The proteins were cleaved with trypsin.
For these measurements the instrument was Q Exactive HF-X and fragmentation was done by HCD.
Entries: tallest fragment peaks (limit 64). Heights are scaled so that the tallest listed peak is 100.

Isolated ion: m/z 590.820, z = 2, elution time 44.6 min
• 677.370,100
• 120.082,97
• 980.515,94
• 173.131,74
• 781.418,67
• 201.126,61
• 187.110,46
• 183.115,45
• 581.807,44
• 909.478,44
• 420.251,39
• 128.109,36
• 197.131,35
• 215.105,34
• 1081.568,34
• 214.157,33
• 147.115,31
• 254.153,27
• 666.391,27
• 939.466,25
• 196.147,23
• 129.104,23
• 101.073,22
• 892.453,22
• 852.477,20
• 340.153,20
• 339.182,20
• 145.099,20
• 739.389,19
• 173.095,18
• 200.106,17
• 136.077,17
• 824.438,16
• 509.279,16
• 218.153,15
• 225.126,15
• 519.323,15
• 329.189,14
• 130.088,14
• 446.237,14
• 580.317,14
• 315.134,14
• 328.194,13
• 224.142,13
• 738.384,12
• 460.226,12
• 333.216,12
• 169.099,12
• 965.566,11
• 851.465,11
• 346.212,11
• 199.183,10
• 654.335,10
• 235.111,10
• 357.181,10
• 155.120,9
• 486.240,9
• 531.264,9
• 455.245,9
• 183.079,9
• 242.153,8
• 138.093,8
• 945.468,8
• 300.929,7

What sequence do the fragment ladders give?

Precursor record: m/z 590.820 | charge 2+ | neutral mass 1179.625 Da.

With water plus a proton (19.018) as the starting point, the y ladder from the C-terminus reads:
y1 147.115: +128.097 = K
y3 333.216: +186.101 = perhaps S + V (order unknown)
y4 420.251: +87.035 = S
y5 519.323: +99.072 = V
y6 666.391: +147.068 = F
y7 781.418: +115.027 = D
y8 909.478: +128.060 = Q
y9 980.515: +71.037 = A
y10 1081.568: +101.053 = T
Between the last y ion and the whole peptide (MH+): 99.06 = V

Sequence with mass gaps: VTAQDFVS[186.101 Da]K.

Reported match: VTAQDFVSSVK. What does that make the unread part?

SV weighs 186.100, for the gap of 186.101.
The whole peptide comes to 1179.614 Da, against 1179.625 measured.

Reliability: 99%
Explained peaks: 101.073 (imm Q) | 120.082 (imm F) | 129.104 (y1-H2O) | 130.088 (y1-NH3) | 145.099 (int(TA-CO)) | 147.115 (y1) | 169.099 (int(VS-H2O)) | 173.095 (int(TA)) | 173.131 (a2) | 183.115 (b2-H2O) | 187.110 (int(VS)) | 200.106 (int(AQ)) | 201.126 (b2) | 254.153 (b3-H2O) | 315.134 (int(AQD)) | 333.216 (y3) | 420.251 (y4) | 446.237 (y8-H2O++) | 455.245 (y8++) | 519.323 (y5) | 666.391 (y6) | 781.418 (y7) | 892.453 (y8-NH3) | 909.478 (y8) | 980.515 (y9) | 1081.568 (y10)
Another precursor seems to contribute: QLDFPAYQAK/2 at m/z 590.81, with 218.153 (y2) | 242.153 (b2) | 346.212 (y3) | 357.181 (b3) | 509.279 (y4) | 580.317 (y5) | 677.370 (y6) | 824.438 (y7) | 939.466 (y8)